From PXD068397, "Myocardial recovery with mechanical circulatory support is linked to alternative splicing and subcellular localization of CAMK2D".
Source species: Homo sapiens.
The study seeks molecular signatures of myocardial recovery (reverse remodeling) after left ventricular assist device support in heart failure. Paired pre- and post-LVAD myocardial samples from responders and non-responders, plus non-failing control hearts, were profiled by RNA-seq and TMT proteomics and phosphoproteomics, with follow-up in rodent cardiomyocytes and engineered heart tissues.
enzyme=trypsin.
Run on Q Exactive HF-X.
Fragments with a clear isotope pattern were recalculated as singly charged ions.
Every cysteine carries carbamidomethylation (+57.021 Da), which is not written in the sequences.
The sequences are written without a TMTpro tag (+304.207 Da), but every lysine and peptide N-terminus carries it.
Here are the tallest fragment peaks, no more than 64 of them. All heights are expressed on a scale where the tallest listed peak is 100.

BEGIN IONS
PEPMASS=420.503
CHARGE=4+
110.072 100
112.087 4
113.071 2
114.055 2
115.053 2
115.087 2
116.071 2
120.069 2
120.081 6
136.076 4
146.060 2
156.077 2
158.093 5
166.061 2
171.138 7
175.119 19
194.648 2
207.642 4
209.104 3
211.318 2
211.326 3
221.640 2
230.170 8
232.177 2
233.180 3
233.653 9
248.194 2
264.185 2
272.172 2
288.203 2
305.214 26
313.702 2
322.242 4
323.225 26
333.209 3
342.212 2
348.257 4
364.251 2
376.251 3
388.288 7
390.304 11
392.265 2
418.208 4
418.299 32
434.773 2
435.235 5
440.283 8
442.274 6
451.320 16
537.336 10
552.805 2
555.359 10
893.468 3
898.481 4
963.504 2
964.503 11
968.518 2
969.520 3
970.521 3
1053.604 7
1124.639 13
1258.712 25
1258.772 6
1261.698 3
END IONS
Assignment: IHAGEKPYR
Confidence: 99%
Close rivals: -
Modifications: only the fixed ones | Formula: C64[13C]14H125N17[15N]4O19 | Share of listed intensity explained: 53% | Backbone bonds with an ion: 6 of 8 | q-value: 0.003 | Protein match: Zinc finger protein 629 (ZNF629, Q9UEG4) | Location: 311-319 | Measured neutral mass: 1677.983 Da | Residues the ladder does not order: E5-K6, P7-Y8
Labelled peaks: imm. H (110.072) | imm. R-NH3 (112.087) | imm. Y (136.076) | y1-NH3 (158.093) | y1 (175.119) | int. HA (209.104) | tag ion (305.214) | b3++ (313.702) | b4-H2O++ (333.209) | b4++ (342.212) | a1 (390.304) | y3-NH3 (418.208) | b1 (418.299) | y3 (435.235) | b2 (555.359) | y6 (1053.604) | y7 (1124.639) | y8 (1261.698)